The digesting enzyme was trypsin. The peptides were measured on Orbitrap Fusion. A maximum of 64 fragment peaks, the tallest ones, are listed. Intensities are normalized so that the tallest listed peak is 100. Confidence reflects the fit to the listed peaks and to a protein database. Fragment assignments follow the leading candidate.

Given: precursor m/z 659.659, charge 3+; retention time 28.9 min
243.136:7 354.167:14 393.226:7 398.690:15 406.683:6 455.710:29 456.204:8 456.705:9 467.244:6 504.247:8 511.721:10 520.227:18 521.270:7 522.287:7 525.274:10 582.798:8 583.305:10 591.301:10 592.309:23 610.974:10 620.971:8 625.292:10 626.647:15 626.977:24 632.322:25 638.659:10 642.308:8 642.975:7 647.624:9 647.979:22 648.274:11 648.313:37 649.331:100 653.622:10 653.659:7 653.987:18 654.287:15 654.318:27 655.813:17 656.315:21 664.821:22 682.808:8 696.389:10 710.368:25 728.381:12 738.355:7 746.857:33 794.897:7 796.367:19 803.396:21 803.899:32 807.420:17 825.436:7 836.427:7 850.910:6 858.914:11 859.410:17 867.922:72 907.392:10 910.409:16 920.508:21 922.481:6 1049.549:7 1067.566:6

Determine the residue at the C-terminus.
The residue is lysine (K).

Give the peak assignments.
- y4, 521.270
- y5 +A, 592.309
- y6 +G, 649.331
- y7 +M[Oxidation], 796.367
- y7++, 398.690
- y8 +N, 910.409
- y8++, 455.710
- y9++ +E, 520.227
- y11++ +PL, 625.292
- y12++ +D, 682.808
- y13++ +K, 746.857
- y14++ +L, 803.396
- y15++ +E, 867.922
- b2 +EI, 243.136
- b6, 728.381
- b7 +P, 825.436
- b9 +LE, 1067.566
- b10++ +N, 591.301
- b11++ +M[Oxidation], 664.821
- y4-NH3, 504.247
- y9-NH3++, 511.721
- y13-NH3++, 738.355
- y14-NH3++, 794.897
- y15-H2O++, 858.914
- y15-NH3++, 859.410
- b3-H2O, 354.167
- b4-H2O, 467.244
- b6-H2O, 710.368
- b7-H2O, 807.420
- b8-H2O, 920.508
- b9-H2O, 1049.549
- b9-H2O++, 525.274
- b10-NH3++, 582.798
- b11-H2O++, 655.813
- b11-NH3++, 656.315
- p-H2O+++, 653.659
- p-NH3+++, 653.987
- p-NH3+++ isotope, 654.318
- y14++ isotope, 803.899

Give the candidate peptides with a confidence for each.
- EIELKDPLENM[Oxidation]GAQM[Oxidation]VK 0.99

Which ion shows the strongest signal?
Identity of m/z 649.331: y6 - the last 6 residues (GAQMVK), charge 1+.

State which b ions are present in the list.
b2, b6, b7, b9, b10 and b11.

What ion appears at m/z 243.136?
Assignment for m/z 243.136: b2, i.e. the first 2 residues (EI), charge 1+.

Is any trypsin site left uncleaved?
Missed cleavage count: 1; located after K5.